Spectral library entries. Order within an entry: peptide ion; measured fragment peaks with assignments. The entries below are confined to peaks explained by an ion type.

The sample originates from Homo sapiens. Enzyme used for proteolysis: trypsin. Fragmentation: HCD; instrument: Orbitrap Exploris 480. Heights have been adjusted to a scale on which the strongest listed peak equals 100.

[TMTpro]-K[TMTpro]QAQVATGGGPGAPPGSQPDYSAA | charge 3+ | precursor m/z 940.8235
136.076(35) "immonium Y"
155.082(17) "int(GP)"
159.077(16) "int(TG)"
185.093(15) "int(PD-CO)"
195.113(13) "int(PP)"
213.087(100) "int(PD)"
216.099(10) "int(SQ)"
251.103(15) "int(YS)"
252.135(22) "int(PPG)"
339.166(37) "int(PPGS)"
370.173(39) "int(PGSQ)"
376.151(20) "int(PDY)"
463.183(19) "int(PDYS)"
467.225(90) "int(PPGSQ)"
468.810(11) "b3++"
532.839(59) "b4++"
534.220(10) "int(PDYSA)"
582.372(55) "b5++"
617.892(61) "b6++"
623.268(26) "y6"
668.416(50) "b7++"
687.922(13) "b8-H2O++"
696.926(28) "b8++"
725.437(58) "b9++"
737.517(28) "b1"
753.948(89) "b10++"
830.984(87) "b12++"
865.574(15) "b2"
866.505(27) "b13++"
936.612(11) "b3"
1064.672(18) "b4"
1089.486(89) "y11"
1163.743(16) "b5"
1234.775(21) "b6"
Assignment confidence: 99%

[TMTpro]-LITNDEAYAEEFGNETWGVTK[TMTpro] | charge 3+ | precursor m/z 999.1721
120.081(23) "immonium F"
136.076(100) "immonium Y"
159.092(40) "immonium W"
172.072(6) "int(GN)"
201.088(20) "int(EA)"
205.097(8) "int(FG)"
230.078(6) "int(ND)"
241.083(7) "int(EE-H2O)"
244.094(5) "int(NE)"
259.093(6) "int(EE)"
301.115(10) "int(GNE)"
305.215(20) "tag ion"
331.126(7) "int(TND)"
364.150(9) "int(EAY)"
390.305(8) "a1"
418.300(44) "b1"
448.184(8) "int(EFGN)"
451.321(32) "y1"
531.383(72) "b2"
552.368(87) "y2"
632.430(27) "b3"
651.438(23) "y3"
708.458(76) "y4"
746.475(22) "b4"
861.500(45) "b5"
894.539(27) "y5"
962.547(8) "a6"
990.544(31) "b6"
995.586(11) "y6"
1061.581(83) "b7"
1196.657(10) "a8"
1224.645(38) "b8"
1295.687(22) "b9"
1424.725(7) "b10"
Assignment confidence: 99%

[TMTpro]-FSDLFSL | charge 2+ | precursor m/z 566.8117
120.081(100) "immonium F"
219.134(34) "y2"
654.342(78) "b3"
767.426(15) "b4"
Assignment confidence: 95%

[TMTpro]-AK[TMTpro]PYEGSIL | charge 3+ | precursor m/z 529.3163
136.076(15) "immonium Y"
245.186(5) "y2"
305.215(23) "tag ion"
348.257(5) "a1"
376.252(20) "b1"
404.781(100) "b2++"
453.306(4) "b3++"
534.839(36) "b4++"
599.360(12) "b5++"
627.870(20) "b6++"
662.382(9) "b7-H2O++"
671.388(8) "b7++"
808.554(3) "b2"
Assignment confidence: 99%